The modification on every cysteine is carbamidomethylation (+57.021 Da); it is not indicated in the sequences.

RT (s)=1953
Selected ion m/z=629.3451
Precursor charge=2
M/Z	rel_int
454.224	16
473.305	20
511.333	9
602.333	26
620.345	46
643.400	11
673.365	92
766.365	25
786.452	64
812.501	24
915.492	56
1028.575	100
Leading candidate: QTLEIAEANLR
Confidence: confident, 99%
Modified residues: none
Chemical formula: C53H92N16O19
Calculated monoisotopic mass: 1256.6725 Da
Matched intensity: 79%
Backbone bonds with an ion: 5 of 10
Source protein: ATP synthase epsilon chain, chloroplastic (atpE, P09468)
Position in protein: 94-104
Observed mass: 1256.676 Da
Peptide ends: one end was not made by the enzyme
Residues whose order the peaks leave open: Q1-T2, E7-R11
Explained peaks: 602.333 = y5, 620.345 = p-H2O²⁺, 673.365 = y6, 786.452 = y7, 915.492 = y8, 1028.575 = y9

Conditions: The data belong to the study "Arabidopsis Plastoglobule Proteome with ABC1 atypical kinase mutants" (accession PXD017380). The sample originates from Arabidopsis thaliana. Sample details: strain: Col-0; time: 2.5 weeks growth; medium: soil, 16 hour photoperiod. The protease used was trypsin. Analysis was carried out on Q Exactive.